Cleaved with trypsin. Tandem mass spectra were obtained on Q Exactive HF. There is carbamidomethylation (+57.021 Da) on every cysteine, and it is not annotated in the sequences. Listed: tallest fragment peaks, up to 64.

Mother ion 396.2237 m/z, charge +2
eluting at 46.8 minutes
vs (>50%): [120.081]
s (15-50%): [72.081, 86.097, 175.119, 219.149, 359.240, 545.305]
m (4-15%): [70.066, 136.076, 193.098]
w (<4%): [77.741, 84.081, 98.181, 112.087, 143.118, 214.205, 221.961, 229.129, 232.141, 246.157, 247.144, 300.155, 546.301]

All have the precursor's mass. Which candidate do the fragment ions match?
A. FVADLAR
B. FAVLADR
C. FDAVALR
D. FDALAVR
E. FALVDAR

FVADLAR, choice A.

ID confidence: good
Labelled peaks: 175.119 -> y1, 246.157 -> y2, 359.240 -> y3, 545.305 -> y5, 247.144 -> b2, 546.301 -> b5, 229.129 -> b2-H2O, 219.149 -> a2, 300.155 -> ADL internal, 72.081 -> imm. V, 86.097 -> imm. L/I, 112.087 -> imm. R-NH3, 120.081 -> imm. F